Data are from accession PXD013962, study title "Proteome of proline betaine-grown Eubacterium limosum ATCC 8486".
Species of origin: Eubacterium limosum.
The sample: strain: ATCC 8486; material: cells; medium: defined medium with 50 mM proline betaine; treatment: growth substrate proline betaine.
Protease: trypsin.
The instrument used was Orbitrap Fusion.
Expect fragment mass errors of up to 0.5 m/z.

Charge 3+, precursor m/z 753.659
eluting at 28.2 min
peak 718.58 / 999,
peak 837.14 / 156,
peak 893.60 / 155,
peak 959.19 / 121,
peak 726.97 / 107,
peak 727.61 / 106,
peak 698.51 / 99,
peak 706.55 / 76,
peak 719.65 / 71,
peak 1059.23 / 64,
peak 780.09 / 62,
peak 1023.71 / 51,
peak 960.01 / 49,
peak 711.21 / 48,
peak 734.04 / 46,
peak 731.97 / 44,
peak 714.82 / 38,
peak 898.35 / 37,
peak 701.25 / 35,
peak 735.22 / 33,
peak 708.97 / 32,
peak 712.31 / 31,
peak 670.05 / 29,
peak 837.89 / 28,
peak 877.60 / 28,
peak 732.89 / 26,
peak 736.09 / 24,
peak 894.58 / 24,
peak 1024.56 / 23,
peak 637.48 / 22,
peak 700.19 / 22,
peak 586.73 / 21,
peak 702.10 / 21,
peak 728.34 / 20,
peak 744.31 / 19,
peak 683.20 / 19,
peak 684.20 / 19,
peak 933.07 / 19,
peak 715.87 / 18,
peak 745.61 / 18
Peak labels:
y13^2	698.51
y15^2	837.14
y16^2	893.60
y17^2	959.19
b7	701.25
b7 13C	702.10
Suggested sequence: AAAEMLNYGGTGM(ox)SVMEMSHR
Estimated probability: 0.40
Could also be: AAAEMLNYGGTGMSVM(ox)EMSHR (0.25); AAAEMLNYGGTGMSVMEM(ox)SHR (0.25)
The fragments leave the site open.
From protein: Phosphoserine aminotransferase (serC, A0AAC9W1M2)
Position in protein: 22-42
Species: Eubacterium limosum
Neutral mass: 2257.955 Da